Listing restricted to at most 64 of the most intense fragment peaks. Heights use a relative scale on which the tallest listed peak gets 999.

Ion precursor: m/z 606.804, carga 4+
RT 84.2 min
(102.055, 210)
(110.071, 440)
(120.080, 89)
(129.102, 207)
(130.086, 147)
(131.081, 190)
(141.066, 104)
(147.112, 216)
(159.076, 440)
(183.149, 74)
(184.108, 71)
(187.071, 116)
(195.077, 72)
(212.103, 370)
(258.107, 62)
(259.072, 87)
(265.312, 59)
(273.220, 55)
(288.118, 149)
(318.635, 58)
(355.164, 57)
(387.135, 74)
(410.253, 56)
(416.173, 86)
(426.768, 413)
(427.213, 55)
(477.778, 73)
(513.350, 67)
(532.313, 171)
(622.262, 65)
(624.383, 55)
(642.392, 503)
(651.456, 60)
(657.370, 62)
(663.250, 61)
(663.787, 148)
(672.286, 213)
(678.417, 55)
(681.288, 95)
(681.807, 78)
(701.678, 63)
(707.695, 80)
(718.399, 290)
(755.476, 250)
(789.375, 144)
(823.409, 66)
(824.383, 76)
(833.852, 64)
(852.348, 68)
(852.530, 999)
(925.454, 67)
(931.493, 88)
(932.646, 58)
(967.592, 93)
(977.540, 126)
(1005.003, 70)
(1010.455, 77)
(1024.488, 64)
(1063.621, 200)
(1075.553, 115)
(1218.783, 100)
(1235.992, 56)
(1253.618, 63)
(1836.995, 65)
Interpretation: TGEQM[+15.9949]AAFHPSSTPNPLERPIK
How sure: confident, 99%
Next best: none
Modifications: oxidation on M5 | Cleavages seen: 12 of 21 | From protein: Rho GTPase-activating protein 25 (ARHGAP25, P42331)
Peak annotations:
- 147.112: y1
- 513.350: y4
- 642.392: y5
- 755.476: y6
- 852.530: y7
- 426.768: y7++
- 1063.621: y9
- 532.313: y9++
- 718.399: y13++
- 931.493: y17++
- 1005.003: y18++
- 159.076: b2
- 288.118: b3
- 416.173: b4
- 852.348: b8
- 681.288: b13++
- 129.102: y1-H2O
- 130.086: y1-NH3
- 624.383: y5-H2O
- 141.066: b2-H2O
- 622.262: b12-NH3++
- 672.286: b13-H2O++
- 131.081: a2
- 184.108: internal-PN-CO
- 187.071: internal-GE
- 212.103: internal-PN
- 258.107: internal-EQ
- 102.055: imm. E
- 110.071: imm. H
- 120.080: imm. F

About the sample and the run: The sample was obtained from Homo sapiens. Ions fragmented via HCD.